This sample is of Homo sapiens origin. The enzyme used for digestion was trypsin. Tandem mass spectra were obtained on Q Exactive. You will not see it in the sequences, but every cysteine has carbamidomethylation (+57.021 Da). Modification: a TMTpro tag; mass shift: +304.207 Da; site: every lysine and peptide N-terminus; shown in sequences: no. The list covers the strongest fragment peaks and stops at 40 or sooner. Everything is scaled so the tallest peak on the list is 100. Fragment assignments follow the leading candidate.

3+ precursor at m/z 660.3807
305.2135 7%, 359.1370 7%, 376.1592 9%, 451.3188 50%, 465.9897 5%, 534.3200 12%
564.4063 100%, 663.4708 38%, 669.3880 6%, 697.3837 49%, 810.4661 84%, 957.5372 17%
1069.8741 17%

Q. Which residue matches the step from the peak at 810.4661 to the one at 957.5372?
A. The two peaks differ by 147.0711; this matches phenylalanine (F), residue mass 147.0684.

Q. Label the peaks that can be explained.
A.
mz,ion
451.3188,y1+ +K
564.4063,y2+ +L
663.4708,y3+ +V
534.3200,b2+ +TQ
697.3837,b3+ +Y
810.4661,b4+ +I
957.5372,b5+ +F
669.3880,a3+
376.1592,int. FNN
305.2135,whole tag

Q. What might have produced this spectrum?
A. TQYIFNNMVLK, firm

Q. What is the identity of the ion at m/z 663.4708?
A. For m/z 663.4708, the assignment is y3+: the last 3 residues (VLK), charge 1+.

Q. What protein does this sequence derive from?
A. Alpha-mannosidase 2 (MAN2A1, Q16706), residues 192 to 202.